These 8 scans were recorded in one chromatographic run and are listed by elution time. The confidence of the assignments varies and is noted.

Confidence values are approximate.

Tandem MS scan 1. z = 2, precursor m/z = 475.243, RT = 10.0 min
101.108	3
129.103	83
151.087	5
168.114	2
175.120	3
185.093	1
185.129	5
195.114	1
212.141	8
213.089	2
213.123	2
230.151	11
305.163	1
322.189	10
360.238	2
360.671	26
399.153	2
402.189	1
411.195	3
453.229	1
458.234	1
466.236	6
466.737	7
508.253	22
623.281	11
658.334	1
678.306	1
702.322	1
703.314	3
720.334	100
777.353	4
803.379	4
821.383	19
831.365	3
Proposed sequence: KTPDGEFR (99%)
Formula: C41H64N12O14; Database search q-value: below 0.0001
Peak annotations:
- a1, 101.108
- y1, 175.120
- internal-PD-CO, 185.093
- b2-H2O, 212.141
- internal-PD, 213.089
- b2-NH3, 213.123
- b2, 230.151
- y2-NH3, 305.163
- y2, 322.189
- y6²⁺, 360.671
- internal-PDGE, 399.153
- y7-H2O²⁺, 402.189
- y7²⁺, 411.195
- p-H2O²⁺, 466.236
- p-H2O²⁺ iso1, 466.737
- y4, 508.253
- y5, 623.281
- y6-H2O, 702.322
- y6-NH3, 703.314
- y6, 720.334
- y7-H2O, 803.379
- y7, 821.383

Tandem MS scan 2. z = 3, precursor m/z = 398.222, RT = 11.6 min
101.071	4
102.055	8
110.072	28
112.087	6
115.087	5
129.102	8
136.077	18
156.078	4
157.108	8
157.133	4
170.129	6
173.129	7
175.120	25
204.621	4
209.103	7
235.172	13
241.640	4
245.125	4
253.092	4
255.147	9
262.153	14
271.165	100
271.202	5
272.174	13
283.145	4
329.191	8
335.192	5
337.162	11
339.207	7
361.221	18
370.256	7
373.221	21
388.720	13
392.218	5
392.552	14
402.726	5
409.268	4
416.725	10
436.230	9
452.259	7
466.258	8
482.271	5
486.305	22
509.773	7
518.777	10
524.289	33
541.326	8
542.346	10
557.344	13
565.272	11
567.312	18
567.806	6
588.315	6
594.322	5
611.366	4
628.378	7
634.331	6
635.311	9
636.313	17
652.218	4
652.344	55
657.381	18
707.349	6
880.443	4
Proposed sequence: AHQVEAAITPR (99%)
Formula: C51H85N17O16; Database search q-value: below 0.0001
Peak annotations:
- imm. Q, 101.071
- imm. E, 102.055
- imm. H, 110.072
- imm. R-NH3, 112.087
- y1-H2O, 157.108
- y1, 175.120
- b2, 209.103
- y2-NH3, 255.147
- y2, 272.174
- b5²⁺, 283.145
- b3, 337.162
- y3, 373.221
- p-H2O³⁺, 392.218
- b4, 436.230
- y4, 486.305
- b10²⁺, 509.773
- y5, 557.344
- b5, 565.272
- y6, 628.378
- b6, 636.313
- b7, 707.349

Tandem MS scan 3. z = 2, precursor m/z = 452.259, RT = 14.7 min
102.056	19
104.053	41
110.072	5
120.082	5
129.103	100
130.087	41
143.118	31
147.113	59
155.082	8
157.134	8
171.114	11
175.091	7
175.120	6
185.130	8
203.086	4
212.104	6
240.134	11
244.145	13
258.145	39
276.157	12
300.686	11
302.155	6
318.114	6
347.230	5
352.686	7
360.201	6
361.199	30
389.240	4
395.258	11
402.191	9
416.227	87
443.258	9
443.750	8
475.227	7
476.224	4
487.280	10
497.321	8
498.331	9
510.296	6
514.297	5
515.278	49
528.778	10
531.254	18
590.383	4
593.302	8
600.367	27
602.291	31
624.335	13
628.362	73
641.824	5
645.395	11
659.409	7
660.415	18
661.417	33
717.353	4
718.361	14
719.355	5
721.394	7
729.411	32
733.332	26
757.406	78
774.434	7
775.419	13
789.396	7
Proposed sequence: MRNLLEK (70%); else something unlisted (30%)
Peak annotations:
- imm. E, 102.056
- imm. M, 104.053
- y1-H2O, 129.103
- y1-NH3, 130.087
- y1, 147.113
- b4²⁺, 258.145
- y2, 276.157
- y3, 389.240
- b3, 402.191
- p-H2O²⁺, 443.258
- p-NH3²⁺, 443.750
- a4, 487.280
- internal-RNLL, 497.321
- b4, 515.278
- a5, 600.367
- b5, 628.362
- a6, 729.411
- b6, 757.406

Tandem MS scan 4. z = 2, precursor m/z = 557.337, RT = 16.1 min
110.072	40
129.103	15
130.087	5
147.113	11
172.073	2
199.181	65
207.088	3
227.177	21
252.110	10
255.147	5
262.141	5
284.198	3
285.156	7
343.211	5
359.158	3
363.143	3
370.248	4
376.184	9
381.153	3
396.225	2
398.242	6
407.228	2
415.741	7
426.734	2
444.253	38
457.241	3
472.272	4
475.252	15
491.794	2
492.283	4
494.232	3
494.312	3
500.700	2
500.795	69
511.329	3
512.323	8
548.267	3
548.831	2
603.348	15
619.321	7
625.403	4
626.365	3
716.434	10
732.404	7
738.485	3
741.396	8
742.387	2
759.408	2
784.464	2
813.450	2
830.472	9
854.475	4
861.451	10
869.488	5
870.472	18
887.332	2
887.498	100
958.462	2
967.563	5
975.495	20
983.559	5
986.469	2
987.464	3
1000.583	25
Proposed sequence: ILGNLKVNDK (99%)
Formula: C49H88N14O15; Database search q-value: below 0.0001
Peak annotations:
- y1-H2O, 129.103
- y1-NH3, 130.087
- y1, 147.113
- internal-GN, 172.073
- a2, 199.181
- b2, 227.177
- y2, 262.141
- b3, 284.198
- internal-LGN, 285.156
- y3-NH3, 359.158
- a4, 370.248
- y3, 376.184
- b4, 398.242
- y7-NH3²⁺, 407.228
- y7²⁺, 415.741
- y8²⁺, 444.253
- y4-H2O, 457.241
- y4, 475.252
- y9-H2O²⁺, 491.794
- y9-NH3²⁺, 492.283
- y9²⁺, 500.795
- b5, 511.329
- y5, 603.348
- y6, 716.434
- b7, 738.485
- y7-NH3, 813.450
- y7, 830.472
- y8-H2O, 869.488
- y8-NH3, 870.472
- y8, 887.498
- b9, 967.563
- y9-NH3, 983.559
- y9, 1000.583
Likely interfering peptide: HNEIFEAPR/2 at m/z 556.78, with b2 252.110, y3 343.211, b3 381.153, y5 619.321, y6 732.404, y7 861.451, y8 975.495

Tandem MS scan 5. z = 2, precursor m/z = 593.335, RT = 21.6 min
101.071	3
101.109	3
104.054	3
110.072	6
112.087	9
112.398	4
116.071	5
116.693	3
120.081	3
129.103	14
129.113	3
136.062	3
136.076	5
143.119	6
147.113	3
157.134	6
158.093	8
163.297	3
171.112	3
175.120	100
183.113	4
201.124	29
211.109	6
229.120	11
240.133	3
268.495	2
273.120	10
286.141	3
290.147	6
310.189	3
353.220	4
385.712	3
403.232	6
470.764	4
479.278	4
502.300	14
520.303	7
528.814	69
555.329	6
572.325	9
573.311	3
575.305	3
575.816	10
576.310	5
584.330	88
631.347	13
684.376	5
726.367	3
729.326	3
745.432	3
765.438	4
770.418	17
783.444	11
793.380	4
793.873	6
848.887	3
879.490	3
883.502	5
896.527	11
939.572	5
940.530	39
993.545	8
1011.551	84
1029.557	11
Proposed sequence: EVGLREVIDR (99%)
Formula: C50H88N16O17; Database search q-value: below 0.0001
Peak annotations:
- imm. R-NH3, 112.087
- imm. R, 129.113
- internal-GL-CO, 143.119
- y1-NH3, 158.093
- internal-GL, 171.112
- y1, 175.120
- a2, 201.124
- b2-H2O, 211.109
- b2, 229.120
- y2-NH3, 273.120
- b3, 286.141
- y2, 290.147
- y6-NH3²⁺, 385.712
- y3, 403.232
- y8-NH3²⁺, 470.764
- y8²⁺, 479.278
- y4, 502.300
- y9-NH3²⁺, 520.303
- y9²⁺, 528.814
- b5, 555.329
- p-H2O²⁺, 584.330
- y5, 631.347
- b6, 684.376
- b7-H2O, 765.438
- y6-NH3, 770.418
- b7, 783.444
- b8-NH3, 879.490
- y7-NH3, 883.502
- b8, 896.527
- y8-NH3, 940.530
- b9-H2O, 993.545
- b9, 1011.551

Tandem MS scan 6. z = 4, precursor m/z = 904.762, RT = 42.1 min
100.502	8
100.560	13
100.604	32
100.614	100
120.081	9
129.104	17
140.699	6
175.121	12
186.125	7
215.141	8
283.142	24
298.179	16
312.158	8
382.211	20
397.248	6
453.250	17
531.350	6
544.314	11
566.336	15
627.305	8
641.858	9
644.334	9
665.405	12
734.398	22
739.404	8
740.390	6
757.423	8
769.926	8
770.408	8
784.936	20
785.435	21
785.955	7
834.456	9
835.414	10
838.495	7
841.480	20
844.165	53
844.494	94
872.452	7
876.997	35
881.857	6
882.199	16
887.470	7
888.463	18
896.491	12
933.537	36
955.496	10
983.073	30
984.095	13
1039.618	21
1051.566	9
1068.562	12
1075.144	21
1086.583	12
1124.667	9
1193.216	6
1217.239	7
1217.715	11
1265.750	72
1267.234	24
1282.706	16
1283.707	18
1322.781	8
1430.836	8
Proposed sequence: ITTVDNIDTIPGQVALVIALTGKPGHYGVKPTAQK (99%)
Formula: C163H271N43O49; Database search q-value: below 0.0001
Peak annotations:
- y1-H2O, 129.104
- internal-GK, 186.125
- b2, 215.141
- internal-PGQ, 283.142
- b3-H2O, 298.179
- internal-PGQV, 382.211
- b4-H2O, 397.248
- internal-PGQVA, 453.250
- y5, 544.314
- internal-PGQVAL, 566.336
- b6-NH3, 627.305
- y12²⁺, 641.858
- b6, 644.334
- y14²⁺, 734.398
- b7-H2O, 739.404
- b7-NH3, 740.390
- b7, 757.423
- y15²⁺, 784.936
- y15²⁺ iso1, 785.435
- y16²⁺, 841.480
- y25³⁺, 844.165
- y25³⁺ iso1, 844.494
- b8, 872.452
- y17²⁺, 876.997
- y26³⁺, 881.857
- y26³⁺ iso1, 882.199
- y18²⁺, 933.537
- b9-H2O, 955.496
- y19²⁺, 983.073
- y20²⁺, 1039.618
- b10-H2O, 1068.562
- y21²⁺, 1075.144
- b10, 1086.583
- y22²⁺, 1124.667
- y25²⁺, 1265.750
- y12, 1282.706
- y12 iso1, 1283.707

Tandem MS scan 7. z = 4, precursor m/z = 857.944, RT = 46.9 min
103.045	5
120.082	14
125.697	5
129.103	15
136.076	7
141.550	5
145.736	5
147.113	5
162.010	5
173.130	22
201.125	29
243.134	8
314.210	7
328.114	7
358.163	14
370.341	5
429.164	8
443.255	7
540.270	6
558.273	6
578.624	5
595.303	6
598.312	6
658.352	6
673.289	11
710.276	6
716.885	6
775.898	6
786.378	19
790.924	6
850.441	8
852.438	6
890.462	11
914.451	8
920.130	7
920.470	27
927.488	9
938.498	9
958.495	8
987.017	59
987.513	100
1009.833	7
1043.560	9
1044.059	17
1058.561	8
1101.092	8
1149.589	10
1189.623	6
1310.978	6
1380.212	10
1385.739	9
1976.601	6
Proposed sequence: SLLEDLPDDTMLLPPHAWPAEEKDIAAALEK (90%)
Formula: C154H242N36O50S; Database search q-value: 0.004
Peak annotations:
- y1-H2O, 129.103
- y1, 147.113
- a2, 173.130
- b2, 201.125
- b3, 314.210
- internal-PDD, 328.114
- internal-LED, 358.163
- internal-PDDT, 429.164
- b4, 443.255
- b5-H2O, 540.270
- b5, 558.273
- y18³⁺, 658.352
- internal-PDDTML, 673.289
- y25³⁺, 920.130
- y17²⁺, 938.498
- y18²⁺, 987.017
- y18²⁺ iso1, 987.513
- y19²⁺, 1043.560
- y19²⁺ iso1, 1044.059

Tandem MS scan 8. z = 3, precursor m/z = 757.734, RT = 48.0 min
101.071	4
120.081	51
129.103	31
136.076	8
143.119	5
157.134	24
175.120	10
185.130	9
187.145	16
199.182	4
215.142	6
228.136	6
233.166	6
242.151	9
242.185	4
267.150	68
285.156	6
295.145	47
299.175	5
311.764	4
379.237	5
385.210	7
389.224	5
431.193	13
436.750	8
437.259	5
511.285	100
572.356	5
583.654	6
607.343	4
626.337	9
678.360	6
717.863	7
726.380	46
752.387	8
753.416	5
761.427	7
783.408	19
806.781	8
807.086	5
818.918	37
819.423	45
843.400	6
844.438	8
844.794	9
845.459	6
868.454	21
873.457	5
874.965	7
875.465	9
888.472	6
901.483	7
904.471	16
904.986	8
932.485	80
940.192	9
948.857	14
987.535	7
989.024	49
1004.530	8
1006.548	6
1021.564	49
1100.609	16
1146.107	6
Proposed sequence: FFIGAVANPFADPFEFRVAR (90%)
Formula: C110H155N27O26; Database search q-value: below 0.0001
Peak annotations:
- imm. F, 120.081
- y1, 175.120
- internal-GAV, 228.136
- internal-IGA, 242.151
- a2, 267.150
- internal-VAN, 285.156
- b2, 295.145
- internal-GAVA, 299.175
- y6²⁺, 389.224
- internal-PFAD, 431.193
- y8²⁺, 511.285
- y12-NH3²⁺, 717.863
- y12²⁺, 726.380
- y13²⁺, 783.408
- y14²⁺, 818.918
- y14²⁺ iso1, 819.423
- y15²⁺, 868.454
- y17²⁺, 932.485
- y18²⁺, 989.024
- y8-NH3, 1004.530
- y8, 1021.564

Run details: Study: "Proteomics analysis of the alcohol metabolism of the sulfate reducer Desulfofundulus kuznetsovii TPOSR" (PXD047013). Sampled organism(s): Desulfofundulus sp. TPOSR. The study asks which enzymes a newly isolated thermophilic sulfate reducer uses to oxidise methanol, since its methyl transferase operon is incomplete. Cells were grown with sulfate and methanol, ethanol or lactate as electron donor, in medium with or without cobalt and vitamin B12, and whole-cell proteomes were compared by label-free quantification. Conditions of this sample: strain: TPOSR (DSM 110707); genome: GCF_011393055.1; material: cells; treatment: lactate (20 mM) as electron donor; time: mid-exponential phase. Peptides were produced with trypsin as the protease. Instrument: Orbitrap Exploris 480, HCD.